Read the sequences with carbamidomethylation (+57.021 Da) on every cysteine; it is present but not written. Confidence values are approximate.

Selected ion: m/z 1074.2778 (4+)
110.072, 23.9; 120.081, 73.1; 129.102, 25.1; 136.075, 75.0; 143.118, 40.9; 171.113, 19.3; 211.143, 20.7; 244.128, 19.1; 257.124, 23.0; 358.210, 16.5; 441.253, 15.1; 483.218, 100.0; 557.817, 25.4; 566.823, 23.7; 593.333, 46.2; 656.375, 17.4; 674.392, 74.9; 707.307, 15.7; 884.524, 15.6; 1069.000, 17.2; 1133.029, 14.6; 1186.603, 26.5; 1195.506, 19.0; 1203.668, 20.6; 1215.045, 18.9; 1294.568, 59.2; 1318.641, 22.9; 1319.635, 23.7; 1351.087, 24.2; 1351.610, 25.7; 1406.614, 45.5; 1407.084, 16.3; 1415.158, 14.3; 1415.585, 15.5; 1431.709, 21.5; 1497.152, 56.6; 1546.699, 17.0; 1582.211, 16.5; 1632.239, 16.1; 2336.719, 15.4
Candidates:
  GLLDKFPLFTAVYQICYESRPVQEMLSCLQSHPEHT (prob. 0.90)
PTMs: only the fixed ones
Elemental formula: C192H293N49O57S3
Calculated monoisotopic mass: 4293.0697 Da
Matched intensity: 72%
Cleavages seen: 14 of 35
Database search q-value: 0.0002
Species: Homo sapiens
Fragment annotation: [(257.12, "y2+"), (483.22, "y4+"), (707.31, "y6+"), (1195.51, "y10+"), (1133.03, "y19++"), (1294.57, "y21++"), (1351.09, "y22++"), (1415.16, "y23++"), (1632.24, "y27++"), (171.11, "b2+"), (674.39, "b6+"), (884.52, "b8+"), (566.82, "b10++"), (1203.67, "b11+"), (1406.61, "y23-NH3++"), (656.38, "b6-H2O+"), (557.82, "b10-H2O++"), (593.33, "b11-H2O++"), (143.12, "a2+"), (211.14, "int PL"), (244.13, "int DK"), (358.21, "int FPL"), (110.07, "Imm-H"), (120.08, "Imm-F"), (136.08, "Imm-Y")]

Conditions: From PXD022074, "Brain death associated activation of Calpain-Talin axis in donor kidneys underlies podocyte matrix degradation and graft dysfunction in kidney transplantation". Origin (species): Homo sapiens. Recorded for this sample: run type: fraction series; material: kidney cortex biopsy, pooled; fraction: gel slice 16. Digestion: trypsin. The instrument in this experiment was Q Exactive HF.